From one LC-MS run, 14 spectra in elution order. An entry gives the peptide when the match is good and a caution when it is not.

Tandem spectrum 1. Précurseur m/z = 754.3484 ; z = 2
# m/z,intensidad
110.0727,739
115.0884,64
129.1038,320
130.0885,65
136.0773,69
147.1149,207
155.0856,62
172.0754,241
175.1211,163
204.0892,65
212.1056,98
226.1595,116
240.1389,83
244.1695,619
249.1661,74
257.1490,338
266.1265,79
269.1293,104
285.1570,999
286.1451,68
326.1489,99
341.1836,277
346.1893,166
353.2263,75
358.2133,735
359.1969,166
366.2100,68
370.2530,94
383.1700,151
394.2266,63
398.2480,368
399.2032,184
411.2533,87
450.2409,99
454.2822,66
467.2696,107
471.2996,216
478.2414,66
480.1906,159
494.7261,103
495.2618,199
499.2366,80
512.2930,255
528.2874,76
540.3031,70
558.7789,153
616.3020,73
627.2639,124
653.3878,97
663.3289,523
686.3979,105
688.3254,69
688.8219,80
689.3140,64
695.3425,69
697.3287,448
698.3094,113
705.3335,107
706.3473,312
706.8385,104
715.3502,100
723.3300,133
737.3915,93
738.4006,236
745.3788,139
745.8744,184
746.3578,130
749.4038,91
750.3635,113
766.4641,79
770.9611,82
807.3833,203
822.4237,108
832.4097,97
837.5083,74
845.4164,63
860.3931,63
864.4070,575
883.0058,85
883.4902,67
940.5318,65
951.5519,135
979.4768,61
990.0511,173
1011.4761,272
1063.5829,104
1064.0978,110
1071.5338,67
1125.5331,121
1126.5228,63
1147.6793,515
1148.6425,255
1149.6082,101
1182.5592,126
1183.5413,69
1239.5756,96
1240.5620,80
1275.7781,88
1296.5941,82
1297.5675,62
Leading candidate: GGPGGGNFGGSPGYGGGR, 0.99
Formula: C63H90N22O22 | From protein: Heterogeneous nuclear ribonucleoproteins A2/B1 (HNRNPA2B1, P22626)
Assignments: 175.1211 = y1+, 346.1893 = y4+, 663.3289 = y7+, 750.3635 = y8+, 807.3833 = y9+, 864.4070 = y10+, 1011.4761 = y11+, 1125.5331 = y12+, 1239.5756 = y14+, 1296.5941 = y15+, 697.3287 = y16++, 212.1056 = b3+, 269.1293 = b4+, 326.1489 = b5+, 383.1700 = b6+, 688.3254 = y16-H2O++, 480.1906 = b7-NH3+, 627.2639 = b8-NH3+, 172.0754 = internal-GGG, 136.0773 = imm Y, 688.8219 = y16-H2O++ iso1

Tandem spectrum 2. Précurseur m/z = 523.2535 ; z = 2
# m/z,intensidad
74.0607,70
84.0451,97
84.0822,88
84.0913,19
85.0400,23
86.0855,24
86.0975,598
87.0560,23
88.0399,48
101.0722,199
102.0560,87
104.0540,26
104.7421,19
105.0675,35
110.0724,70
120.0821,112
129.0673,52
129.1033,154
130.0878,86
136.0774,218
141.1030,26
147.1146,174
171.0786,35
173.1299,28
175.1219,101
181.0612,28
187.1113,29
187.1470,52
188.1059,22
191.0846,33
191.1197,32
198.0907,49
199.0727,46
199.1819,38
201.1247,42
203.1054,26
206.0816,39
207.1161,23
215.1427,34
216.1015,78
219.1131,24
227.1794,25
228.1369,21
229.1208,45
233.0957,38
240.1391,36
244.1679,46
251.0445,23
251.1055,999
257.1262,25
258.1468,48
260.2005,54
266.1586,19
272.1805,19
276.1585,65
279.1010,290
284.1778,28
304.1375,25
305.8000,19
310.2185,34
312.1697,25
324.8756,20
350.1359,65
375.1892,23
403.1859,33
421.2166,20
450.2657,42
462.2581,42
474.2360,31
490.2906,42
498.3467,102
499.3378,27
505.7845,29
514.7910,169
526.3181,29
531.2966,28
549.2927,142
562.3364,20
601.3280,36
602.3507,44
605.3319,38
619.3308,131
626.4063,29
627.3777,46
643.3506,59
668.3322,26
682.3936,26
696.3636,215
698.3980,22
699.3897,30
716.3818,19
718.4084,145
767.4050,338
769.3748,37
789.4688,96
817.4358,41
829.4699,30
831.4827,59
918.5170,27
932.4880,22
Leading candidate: DYAFSSVEK, 0.99
Formula: C47H68N10O17 | From protein: Prenylcysteine oxidase 1 (PCYOX1, Q9UHG3)
Assignments: 147.1146 = y1+, 276.1585 = y2+, 462.2581 = y4+, 549.2927 = y5+, 696.3636 = y6+, 767.4050 = y7+, 279.1010 = b2+, 350.1359 = b3+, 129.1033 = y1-H2O+, 130.0878 = y1-NH3+, 258.1468 = y2-H2O+, 88.0399 = a1+, 251.1055 = a2+, 403.1859 = internal-SSVE, 84.0451 = imm E-H2O, 84.0822 = imm K-NH3, 102.0560 = imm E, 120.0821 = imm F, 136.0774 = imm Y

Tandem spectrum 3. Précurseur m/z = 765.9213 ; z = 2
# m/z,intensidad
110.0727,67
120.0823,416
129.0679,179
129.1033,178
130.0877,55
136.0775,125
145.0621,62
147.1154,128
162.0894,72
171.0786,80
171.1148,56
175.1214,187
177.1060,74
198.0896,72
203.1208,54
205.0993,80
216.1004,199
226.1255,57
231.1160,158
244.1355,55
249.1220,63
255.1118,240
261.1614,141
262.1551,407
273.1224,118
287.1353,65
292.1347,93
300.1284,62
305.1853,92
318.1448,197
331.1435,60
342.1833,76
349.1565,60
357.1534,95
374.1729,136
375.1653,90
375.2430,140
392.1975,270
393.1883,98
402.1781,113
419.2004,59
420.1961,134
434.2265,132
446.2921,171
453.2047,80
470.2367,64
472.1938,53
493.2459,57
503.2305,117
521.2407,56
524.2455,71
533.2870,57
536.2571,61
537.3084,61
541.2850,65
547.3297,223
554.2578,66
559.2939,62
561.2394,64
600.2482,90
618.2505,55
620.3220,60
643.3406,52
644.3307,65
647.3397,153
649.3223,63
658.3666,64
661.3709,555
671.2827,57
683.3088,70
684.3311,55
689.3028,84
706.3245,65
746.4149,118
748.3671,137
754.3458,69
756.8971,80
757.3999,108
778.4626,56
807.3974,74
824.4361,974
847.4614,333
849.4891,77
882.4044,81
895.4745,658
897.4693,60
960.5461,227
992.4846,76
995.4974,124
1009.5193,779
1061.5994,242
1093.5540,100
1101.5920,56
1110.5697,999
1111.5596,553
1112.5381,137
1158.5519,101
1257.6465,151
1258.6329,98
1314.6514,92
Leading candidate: LGGNQTLTVNVEGTK, 0.90
Formula: C64H111N19O24 | From protein: Nucleoporin p54 (NUP54, Q7Z3B4)
Assignments: 147.1154 = y1+, 305.1853 = y3+, 434.2265 = y4+, 533.2870 = y5+, 647.3397 = y6+, 746.4149 = y7+, 847.4614 = y8+, 960.5461 = y9+, 1061.5994 = y10+, 171.1148 = b2+, 342.1833 = b4+, 470.2367 = b5+, 129.1033 = y1-H2O+, 130.0877 = y1-NH3+, 643.3406 = y12-H2O++, 453.2047 = b5-NH3+, 554.2578 = b6-NH3+, 756.8971 = precursor-H2O++, 757.3999 = precursor-NH3++

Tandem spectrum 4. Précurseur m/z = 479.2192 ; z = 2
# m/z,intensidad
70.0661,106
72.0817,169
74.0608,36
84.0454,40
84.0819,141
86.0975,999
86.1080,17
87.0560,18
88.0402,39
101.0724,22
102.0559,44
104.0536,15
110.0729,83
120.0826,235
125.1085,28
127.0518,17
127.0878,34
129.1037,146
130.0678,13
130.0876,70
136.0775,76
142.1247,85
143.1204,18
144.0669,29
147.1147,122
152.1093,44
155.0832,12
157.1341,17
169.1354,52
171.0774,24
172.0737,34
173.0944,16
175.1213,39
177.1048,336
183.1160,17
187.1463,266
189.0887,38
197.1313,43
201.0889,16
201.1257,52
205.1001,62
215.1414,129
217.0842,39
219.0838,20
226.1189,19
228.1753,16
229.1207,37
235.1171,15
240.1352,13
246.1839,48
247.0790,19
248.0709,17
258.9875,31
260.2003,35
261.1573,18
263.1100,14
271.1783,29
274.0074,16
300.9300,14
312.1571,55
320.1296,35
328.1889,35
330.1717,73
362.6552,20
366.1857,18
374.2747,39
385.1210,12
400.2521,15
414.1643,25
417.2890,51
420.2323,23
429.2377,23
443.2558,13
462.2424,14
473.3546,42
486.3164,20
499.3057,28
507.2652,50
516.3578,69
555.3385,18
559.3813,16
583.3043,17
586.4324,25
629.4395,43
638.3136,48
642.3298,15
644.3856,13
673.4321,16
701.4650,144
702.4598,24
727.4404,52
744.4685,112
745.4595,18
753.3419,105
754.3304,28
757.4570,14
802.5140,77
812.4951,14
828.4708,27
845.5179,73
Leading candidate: GFDMSC(cam)IK, 0.85; alternatively anything else, 0.15
Formula: C40H64N10O13S2 | From protein: Protein arginine N-methyltransferase 1 (PRMT1, Q99873)
Assignments: 147.1147 = y1+, 260.2003 = y2+, 420.2323 = y3+, 507.2652 = y4+, 638.3136 = y5+, 753.3419 = y6+, 205.1001 = b2+, 320.1296 = b3+, 129.1037 = y1-H2O+, 130.0876 = y1-NH3+, 177.1048 = a2+, 84.0819 = imm K-NH3, 86.0975 = imm L/I, 88.0402 = imm D, 104.0536 = imm M, 120.0826 = imm F

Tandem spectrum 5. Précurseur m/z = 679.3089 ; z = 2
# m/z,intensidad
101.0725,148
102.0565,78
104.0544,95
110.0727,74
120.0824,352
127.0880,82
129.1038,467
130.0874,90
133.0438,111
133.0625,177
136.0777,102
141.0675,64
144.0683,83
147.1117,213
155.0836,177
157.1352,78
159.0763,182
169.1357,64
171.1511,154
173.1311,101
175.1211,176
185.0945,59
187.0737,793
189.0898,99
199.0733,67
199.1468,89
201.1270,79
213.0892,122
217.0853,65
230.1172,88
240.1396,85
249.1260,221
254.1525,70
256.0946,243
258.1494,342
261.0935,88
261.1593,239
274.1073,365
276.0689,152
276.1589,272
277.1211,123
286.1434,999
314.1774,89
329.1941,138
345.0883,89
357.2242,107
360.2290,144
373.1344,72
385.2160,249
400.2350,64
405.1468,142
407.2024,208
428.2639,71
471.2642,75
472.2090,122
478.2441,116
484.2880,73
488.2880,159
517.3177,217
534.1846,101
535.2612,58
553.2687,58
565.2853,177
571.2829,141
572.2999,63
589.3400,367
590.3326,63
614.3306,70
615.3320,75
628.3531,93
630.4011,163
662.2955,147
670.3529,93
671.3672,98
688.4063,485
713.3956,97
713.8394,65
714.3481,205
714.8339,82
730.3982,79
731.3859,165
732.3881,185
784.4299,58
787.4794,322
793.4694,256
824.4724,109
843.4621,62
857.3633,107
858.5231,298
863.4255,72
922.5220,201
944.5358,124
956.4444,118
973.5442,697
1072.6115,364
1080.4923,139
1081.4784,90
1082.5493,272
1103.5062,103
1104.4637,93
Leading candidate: DC(cam)C(cam)EYITQLR, 0.80; alternatively anything else, 0.20
Assignments: 175.1211 = y1+, 517.3177 = y4+, 630.4011 = y5+, 793.4694 = y6+, 922.5220 = y7+, 1082.5493 = y8+, 276.0689 = b2+, 101.0725 = imm Q, 102.0565 = imm E, 133.0438 = imm C(cam), 136.0777 = imm Y

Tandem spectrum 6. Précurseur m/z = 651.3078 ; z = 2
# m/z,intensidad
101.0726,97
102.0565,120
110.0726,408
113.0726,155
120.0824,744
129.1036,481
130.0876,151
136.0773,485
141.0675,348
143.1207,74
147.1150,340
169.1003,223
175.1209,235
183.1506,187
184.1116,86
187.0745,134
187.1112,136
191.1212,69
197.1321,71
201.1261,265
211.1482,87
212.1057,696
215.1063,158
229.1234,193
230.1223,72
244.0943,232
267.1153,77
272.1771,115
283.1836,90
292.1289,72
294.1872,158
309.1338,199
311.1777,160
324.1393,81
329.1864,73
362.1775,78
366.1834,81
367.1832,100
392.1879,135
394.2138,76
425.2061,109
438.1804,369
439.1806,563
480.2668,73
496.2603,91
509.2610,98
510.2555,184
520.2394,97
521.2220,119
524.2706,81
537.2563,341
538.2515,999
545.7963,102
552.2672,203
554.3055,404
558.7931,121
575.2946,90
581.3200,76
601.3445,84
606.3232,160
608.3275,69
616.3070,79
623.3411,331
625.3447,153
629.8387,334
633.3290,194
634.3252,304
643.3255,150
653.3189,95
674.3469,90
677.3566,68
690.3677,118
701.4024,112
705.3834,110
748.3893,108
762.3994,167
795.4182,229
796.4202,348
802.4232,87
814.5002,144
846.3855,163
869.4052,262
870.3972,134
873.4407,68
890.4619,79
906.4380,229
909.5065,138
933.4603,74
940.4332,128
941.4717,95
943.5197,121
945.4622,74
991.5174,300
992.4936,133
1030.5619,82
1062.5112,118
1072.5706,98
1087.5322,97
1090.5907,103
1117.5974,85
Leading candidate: VDFASEDIYDK, 0.85; alternatively anything else, 0.15
Formula: C58H84N12O22 | From protein: Very-long-chain 3-oxoacyl-CoA reductase (HSD17B12, Q53GQ0)
Assignments: 147.1150 = y1+, 425.2061 = y3+, 653.3189 = y5+, 869.4052 = y7+, 940.4332 = y8+, 215.1063 = b2+, 362.1775 = b3+, 520.2394 = b5+, 129.1036 = y1-H2O+, 130.0876 = y1-NH3+, 187.1112 = a2+, 102.0565 = imm E, 120.0824 = imm F, 136.0773 = imm Y

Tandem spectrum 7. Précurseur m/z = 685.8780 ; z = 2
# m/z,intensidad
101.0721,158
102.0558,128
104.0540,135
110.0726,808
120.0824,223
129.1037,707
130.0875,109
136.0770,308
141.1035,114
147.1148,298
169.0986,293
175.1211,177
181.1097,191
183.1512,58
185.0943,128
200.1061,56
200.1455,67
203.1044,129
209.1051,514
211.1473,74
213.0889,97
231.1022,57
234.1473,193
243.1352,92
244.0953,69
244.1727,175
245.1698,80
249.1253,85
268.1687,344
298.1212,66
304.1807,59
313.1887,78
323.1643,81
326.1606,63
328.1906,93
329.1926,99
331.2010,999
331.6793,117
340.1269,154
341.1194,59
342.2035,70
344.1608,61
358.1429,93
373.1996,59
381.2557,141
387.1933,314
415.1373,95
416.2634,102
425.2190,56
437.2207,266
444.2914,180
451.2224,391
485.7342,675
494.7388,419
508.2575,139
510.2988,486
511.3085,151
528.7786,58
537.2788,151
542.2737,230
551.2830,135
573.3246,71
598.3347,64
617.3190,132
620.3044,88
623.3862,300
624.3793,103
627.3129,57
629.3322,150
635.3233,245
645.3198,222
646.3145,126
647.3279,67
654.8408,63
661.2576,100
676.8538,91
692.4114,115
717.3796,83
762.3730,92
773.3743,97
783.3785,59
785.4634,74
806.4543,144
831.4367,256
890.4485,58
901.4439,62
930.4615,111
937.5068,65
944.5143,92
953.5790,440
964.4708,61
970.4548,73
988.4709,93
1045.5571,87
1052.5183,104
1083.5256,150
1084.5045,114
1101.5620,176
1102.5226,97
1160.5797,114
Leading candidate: LPDTINSINLDR, 0.80; alternatively anything else, 0.20
Assignments: 175.1211 = y1+, 717.3796 = y6+, 831.4367 = y7+, 944.5143 = y8+, 1045.5571 = y9+, 1160.5797 = y10+, 629.3322 = y11++, 211.1473 = b2+, 183.1512 = a2+, 676.8538 = precursor-H2O++

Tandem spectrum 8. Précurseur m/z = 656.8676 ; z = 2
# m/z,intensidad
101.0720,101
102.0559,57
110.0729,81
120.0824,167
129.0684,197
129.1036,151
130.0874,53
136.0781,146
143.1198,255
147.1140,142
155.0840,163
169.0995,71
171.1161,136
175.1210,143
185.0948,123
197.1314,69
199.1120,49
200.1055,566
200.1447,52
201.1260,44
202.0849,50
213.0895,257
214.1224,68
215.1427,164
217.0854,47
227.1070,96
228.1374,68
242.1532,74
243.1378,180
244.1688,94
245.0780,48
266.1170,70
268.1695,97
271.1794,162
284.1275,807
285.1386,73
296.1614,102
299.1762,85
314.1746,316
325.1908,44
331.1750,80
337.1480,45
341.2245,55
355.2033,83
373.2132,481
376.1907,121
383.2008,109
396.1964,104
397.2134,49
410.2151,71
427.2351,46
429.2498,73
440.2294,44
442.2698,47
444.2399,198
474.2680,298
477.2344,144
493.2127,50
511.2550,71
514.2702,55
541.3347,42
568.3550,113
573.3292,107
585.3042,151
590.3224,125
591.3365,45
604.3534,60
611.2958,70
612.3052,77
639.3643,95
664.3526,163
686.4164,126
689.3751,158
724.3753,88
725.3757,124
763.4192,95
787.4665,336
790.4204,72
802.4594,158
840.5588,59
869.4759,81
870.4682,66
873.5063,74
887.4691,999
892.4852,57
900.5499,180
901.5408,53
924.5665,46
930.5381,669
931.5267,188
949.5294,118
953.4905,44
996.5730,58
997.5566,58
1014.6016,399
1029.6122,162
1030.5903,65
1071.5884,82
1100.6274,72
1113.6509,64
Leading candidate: DPAVGAIVLTGGDK, 0.99
Formula: C57H97N15O20 | From protein: Enoyl-CoA hydratase, mitochondrial (ECHS1, P30084)
Assignments: 147.1140 = y1+, 376.1907 = y4+, 477.2344 = y5+, 590.3224 = y6+, 689.3751 = y7+, 802.4594 = y8+, 873.5063 = y9+, 930.5381 = y10+, 1029.6122 = y11+, 1100.6274 = y12+, 213.0895 = b2+, 284.1275 = b3+, 383.2008 = b4+, 511.2550 = b6+, 129.1036 = y1-H2O+, 130.0874 = y1-NH3+, 266.1170 = b3-H2O+, 185.0948 = a2+, 355.2033 = a4+, 228.1374 = internal-AVG, 242.1532 = internal-GAI, 268.1695 = internal-PAV, 299.1762 = internal-AVGA, 325.1908 = internal-PAVG

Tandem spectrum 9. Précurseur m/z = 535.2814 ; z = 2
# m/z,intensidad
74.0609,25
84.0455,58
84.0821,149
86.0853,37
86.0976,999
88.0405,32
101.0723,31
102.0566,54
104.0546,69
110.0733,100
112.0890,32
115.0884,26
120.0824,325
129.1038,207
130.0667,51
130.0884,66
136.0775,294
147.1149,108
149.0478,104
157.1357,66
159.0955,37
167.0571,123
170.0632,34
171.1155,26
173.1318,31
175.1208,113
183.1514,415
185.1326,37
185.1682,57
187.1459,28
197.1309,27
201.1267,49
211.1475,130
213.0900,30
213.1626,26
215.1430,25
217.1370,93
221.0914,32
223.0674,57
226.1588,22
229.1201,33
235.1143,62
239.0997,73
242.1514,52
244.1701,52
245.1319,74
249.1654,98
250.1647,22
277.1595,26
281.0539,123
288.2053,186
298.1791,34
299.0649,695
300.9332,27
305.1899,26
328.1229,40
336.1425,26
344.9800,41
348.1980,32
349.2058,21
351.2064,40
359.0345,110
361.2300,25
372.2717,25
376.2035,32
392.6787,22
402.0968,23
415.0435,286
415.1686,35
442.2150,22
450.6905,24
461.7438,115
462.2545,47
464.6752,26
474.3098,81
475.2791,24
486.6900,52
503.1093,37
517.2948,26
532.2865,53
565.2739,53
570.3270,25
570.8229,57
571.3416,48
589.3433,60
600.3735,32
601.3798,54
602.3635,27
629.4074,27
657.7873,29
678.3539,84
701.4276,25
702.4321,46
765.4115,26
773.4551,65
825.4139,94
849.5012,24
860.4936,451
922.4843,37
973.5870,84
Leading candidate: FPFIMEGTK, 0.65; alternatively anything else, 0.35
Assignments: 147.1149 = y1+, 305.1899 = y3+, 565.2739 = y5+, 678.3539 = y6+, 922.4843 = y8+, 461.7438 = y8++, 245.1319 = b2+, 129.1038 = y1-H2O+, 130.0884 = y1-NH3+, 217.1370 = a2+, 74.0609 = imm T, 84.0455 = imm E-H2O, 84.0821 = imm K-NH3, 86.0976 = imm L/I, 102.0566 = imm E, 104.0546 = imm M, 120.0824 = imm F

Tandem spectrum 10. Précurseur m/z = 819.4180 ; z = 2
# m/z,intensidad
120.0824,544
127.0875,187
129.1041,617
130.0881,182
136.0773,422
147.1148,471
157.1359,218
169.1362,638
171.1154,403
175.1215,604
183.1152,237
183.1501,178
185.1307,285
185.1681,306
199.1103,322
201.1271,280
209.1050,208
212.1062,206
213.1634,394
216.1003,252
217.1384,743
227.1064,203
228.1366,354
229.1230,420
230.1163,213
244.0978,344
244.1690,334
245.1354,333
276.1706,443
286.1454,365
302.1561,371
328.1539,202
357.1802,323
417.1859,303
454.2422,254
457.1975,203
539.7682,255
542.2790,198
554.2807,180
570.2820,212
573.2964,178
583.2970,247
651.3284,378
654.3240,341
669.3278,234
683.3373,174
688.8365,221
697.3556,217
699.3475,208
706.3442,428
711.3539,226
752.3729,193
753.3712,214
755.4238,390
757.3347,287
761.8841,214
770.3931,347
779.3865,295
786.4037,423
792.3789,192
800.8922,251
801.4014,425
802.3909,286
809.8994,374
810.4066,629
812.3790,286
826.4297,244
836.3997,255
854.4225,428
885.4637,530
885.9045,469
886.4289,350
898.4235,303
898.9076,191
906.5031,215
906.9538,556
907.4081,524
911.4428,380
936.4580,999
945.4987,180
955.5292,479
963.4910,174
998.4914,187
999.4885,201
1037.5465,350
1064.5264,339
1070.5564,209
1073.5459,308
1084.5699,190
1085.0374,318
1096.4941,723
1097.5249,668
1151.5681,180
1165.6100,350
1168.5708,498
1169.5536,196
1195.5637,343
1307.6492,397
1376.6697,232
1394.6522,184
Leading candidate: QDLLAWVEENQHR, 0.75; alternatively anything else, 0.25
Assignments: 175.1215 = y1+, 554.2807 = y4+, 683.3373 = y5+, 812.3790 = y6+, 911.4428 = y7+, 1097.5249 = y8+, 1168.5708 = y9+, 244.0978 = b2+, 357.1802 = b3+, 826.4297 = b7+, 216.1003 = a2+, 810.4066 = precursor-H2O++

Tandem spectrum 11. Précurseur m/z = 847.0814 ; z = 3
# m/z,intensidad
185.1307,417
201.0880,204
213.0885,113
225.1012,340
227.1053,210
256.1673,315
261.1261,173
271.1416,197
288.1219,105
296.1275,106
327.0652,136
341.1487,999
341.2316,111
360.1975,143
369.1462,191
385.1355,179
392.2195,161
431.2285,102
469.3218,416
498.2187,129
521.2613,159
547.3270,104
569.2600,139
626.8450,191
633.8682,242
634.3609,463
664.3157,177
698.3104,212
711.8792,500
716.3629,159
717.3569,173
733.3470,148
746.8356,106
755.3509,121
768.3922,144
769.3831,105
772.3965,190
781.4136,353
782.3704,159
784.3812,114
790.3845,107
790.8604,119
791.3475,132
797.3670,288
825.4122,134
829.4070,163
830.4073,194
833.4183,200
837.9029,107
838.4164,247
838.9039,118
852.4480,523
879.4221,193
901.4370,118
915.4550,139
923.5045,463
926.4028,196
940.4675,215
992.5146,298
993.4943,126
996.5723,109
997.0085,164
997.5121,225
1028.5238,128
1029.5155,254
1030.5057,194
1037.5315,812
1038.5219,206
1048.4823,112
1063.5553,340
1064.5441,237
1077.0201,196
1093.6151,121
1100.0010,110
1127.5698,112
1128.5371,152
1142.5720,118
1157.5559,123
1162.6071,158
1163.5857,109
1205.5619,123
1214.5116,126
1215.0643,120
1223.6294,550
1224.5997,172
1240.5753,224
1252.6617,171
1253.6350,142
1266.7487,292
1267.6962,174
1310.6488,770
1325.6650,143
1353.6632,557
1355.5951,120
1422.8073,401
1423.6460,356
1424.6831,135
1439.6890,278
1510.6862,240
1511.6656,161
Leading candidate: EEQC(cam)LDVVTHWIQEGEEGRPK, 0.50; alternatively anything else, 0.50
Assignments: 772.3965 = y7+, 901.4370 = y8+, 1029.5155 = y9+, 1142.5720 = y10+, 833.4183 = y14++, 940.4675 = y16++, 997.0085 = y17++, 1077.0201 = y18++, 1205.5619 = y20++, 1510.6862 = b12+, 1310.6488 = y11-H2O+, 369.1462 = b3-H2O+, 746.8356 = b12-H2O++, 997.5121 = y17++ iso1

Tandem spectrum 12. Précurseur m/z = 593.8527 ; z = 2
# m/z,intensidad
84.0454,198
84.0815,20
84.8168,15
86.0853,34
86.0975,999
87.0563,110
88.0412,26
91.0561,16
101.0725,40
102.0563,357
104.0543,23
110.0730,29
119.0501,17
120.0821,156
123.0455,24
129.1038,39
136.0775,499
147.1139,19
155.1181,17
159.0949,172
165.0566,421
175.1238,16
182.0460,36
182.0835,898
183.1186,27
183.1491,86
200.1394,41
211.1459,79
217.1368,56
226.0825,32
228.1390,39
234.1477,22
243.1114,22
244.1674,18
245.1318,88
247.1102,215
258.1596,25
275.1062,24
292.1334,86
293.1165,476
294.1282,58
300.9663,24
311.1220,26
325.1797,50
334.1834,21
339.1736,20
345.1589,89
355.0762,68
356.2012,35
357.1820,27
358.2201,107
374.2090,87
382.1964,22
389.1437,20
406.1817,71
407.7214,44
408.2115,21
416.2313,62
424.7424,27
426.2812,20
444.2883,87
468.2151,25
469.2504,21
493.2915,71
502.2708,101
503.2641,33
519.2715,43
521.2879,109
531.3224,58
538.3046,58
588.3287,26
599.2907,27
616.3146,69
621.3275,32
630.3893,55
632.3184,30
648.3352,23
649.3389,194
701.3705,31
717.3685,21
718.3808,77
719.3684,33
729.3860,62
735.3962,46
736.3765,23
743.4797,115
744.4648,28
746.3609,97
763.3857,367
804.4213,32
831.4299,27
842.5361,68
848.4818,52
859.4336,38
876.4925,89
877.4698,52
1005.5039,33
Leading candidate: TGWVLVSPLSK, 0.65; alternatively anything else, 0.35
Assignments: 147.1139 = y1+, 234.1477 = y2+, 444.2883 = y4+, 531.3224 = y5+, 630.3893 = y6+, 743.4797 = y7+, 842.5361 = y8+, 345.1589 = b3+, 129.1038 = y1-H2O+, 426.2812 = y4-H2O+, 84.0815 = imm K-NH3, 86.0975 = imm L/I, 159.0949 = imm W

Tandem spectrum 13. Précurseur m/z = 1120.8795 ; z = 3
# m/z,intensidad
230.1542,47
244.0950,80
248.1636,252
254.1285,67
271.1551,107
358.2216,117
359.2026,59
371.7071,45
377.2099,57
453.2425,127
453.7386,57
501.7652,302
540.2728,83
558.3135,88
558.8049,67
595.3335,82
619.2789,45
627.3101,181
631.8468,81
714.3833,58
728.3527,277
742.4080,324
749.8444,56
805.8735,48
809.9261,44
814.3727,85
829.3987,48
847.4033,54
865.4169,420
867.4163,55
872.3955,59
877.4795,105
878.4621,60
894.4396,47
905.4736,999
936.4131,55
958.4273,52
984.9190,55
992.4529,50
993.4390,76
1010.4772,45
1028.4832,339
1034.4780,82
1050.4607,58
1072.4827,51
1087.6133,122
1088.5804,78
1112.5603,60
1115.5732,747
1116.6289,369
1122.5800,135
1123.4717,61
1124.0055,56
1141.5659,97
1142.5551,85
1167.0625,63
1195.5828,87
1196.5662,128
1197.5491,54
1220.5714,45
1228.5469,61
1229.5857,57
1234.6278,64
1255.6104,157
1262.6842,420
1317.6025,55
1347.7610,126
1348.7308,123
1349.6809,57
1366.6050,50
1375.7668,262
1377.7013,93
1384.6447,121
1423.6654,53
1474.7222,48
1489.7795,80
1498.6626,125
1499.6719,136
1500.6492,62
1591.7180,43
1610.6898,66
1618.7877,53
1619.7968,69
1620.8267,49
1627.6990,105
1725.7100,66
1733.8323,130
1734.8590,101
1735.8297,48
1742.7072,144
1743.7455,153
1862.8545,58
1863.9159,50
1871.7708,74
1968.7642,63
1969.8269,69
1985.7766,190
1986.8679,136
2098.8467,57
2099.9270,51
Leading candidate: GLMPGLTFSNELISRDEGLHC(cam)DFAC(cam)LMFK picked at isotope +2, 0.30; alternatively GLMPGLTFSN(deam)ELISRDEGLHC(cam)DFAC(cam)LMFK picked at isotope +1, 0.15; alternatively anything else, 0.55
Assignments (top candidate): 1498.6626 = y12+, 749.8444 = y12++, 1627.6990 = y13+, 814.3727 = y13++, 1742.7072 = y14+, 993.4390 = y16++, 1610.6898 = y13-NH3+, 1725.7100 = y14-NH3+, 984.9190 = y16-NH3++, 1499.6719 = y12+ iso1

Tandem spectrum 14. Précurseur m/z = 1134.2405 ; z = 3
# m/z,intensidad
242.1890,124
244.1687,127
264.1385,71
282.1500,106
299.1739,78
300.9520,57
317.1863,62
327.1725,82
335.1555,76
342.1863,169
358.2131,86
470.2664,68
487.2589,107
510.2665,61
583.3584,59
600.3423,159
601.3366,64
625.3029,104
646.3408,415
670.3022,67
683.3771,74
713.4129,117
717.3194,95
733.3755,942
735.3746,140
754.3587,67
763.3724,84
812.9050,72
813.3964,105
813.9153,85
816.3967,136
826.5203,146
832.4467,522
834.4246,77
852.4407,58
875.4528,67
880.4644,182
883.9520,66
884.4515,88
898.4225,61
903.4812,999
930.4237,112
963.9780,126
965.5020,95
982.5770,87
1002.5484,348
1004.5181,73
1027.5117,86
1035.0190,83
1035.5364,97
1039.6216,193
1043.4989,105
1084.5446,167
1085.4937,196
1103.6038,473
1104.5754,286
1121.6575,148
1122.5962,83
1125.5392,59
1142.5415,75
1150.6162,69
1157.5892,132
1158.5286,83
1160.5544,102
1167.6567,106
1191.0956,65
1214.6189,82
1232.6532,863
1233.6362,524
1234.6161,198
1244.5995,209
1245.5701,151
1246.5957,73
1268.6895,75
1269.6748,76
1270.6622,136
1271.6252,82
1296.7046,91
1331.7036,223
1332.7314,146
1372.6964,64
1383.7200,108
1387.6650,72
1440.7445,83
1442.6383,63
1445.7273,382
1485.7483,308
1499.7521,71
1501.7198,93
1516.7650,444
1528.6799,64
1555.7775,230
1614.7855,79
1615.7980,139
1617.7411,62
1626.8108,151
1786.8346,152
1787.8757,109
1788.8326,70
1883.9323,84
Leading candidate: GSSLPGPAC(cam)AYVNLNIC(cam)AN(deam)GSEQGGVLLLENPK, 0.98
Formula: C145H234N40O50S2 | From protein: Isoleucine--tRNA ligase, cytoplasmic (IARS1, P41252)
Assignments: 244.1687 = y2+, 358.2131 = y3+, 487.2589 = y4+, 600.3423 = y5+, 713.4129 = y6+, 982.5770 = y9+, 1039.6216 = y10+, 1167.6567 = y11+, 1296.7046 = y12+, 1383.7200 = y13+, 1440.7445 = y14+, 1555.7775 = y15+, 1626.8108 = y16+, 813.9153 = y16++, 1786.8346 = y17+, 898.4225 = b10+, 1160.5544 = b12+, 1387.6650 = b14+, 1501.7198 = b15+, 1614.7855 = b16+, 683.3771 = y13-H2O++, 327.1725 = b4-H2O+, 1142.5415 = b12-H2O+, 1615.7980 = b16+ iso1

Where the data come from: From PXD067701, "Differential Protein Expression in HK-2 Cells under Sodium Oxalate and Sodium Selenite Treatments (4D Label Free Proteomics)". Biological source: Homo sapiens. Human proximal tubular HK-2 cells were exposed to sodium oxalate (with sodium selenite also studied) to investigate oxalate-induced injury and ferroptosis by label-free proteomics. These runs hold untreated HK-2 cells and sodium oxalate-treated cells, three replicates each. The sample: strain: HK-2; material: cells; treatment: sodium oxalate. Proteins were subjected to digestion with trypsin. Instrument: Q Exactive (fragmentation by HCD).